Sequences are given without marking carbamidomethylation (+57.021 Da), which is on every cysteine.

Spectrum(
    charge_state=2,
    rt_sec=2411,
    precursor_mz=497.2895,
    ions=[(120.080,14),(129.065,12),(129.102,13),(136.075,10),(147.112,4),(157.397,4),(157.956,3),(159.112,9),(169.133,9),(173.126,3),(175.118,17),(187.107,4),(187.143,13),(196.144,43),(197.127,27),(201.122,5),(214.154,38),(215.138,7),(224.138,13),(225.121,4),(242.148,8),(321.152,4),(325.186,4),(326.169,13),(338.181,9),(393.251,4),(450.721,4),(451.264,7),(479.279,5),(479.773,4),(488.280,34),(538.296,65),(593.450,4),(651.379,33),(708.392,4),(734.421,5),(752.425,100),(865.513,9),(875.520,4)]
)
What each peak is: y1 +R = 175.12; y2 +Y = 338.18; y3 +L = 451.26; y4 +S = 538.30; y5 +L = 651.38; y6 +T = 752.43; y7 +I = 865.51; b2 +QI = 242.15; y2-NH3 = 321.15; y6-H2O = 734.42; b2-H2O = 224.14; b2-NH3 = 225.12; b3-H2O = 325.19; b3-NH3 = 326.17; a2 = 214.15; p-H2O 2+ = 488.28; internal LS-CO = 173.13; internal IT-CO = 187.14; internal IT-H2O = 197.13; internal LS = 201.12; internal IT = 215.14; imm(Y) = 136.08
Top candidate: QITLSLYR
Confidence: confident
PTMs: none | Elemental formula: C45H76N12O13 | Mass error: -1.0 ppm | Matched intensity: 75% | Cleavages seen: 7 of 7 | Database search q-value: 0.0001 | Protein match: Uncharacterized protein C05D11.1 (C05D11.1, P48053) | Residues: 856-863 | Species: Caenorhabditis elegans | Neutral mass: 992.564 Da

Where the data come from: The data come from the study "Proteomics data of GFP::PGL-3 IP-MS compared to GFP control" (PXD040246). This sample is of Caenorhabditis elegans origin. Recorded for this sample: material: embryos; treatment: heat stress (26 °C); extract: GFP-Trap immunoprecipitation. The digesting enzyme was trypsin. Which instrument and fragmentation? Orbitrap Exploris 480 and HCD.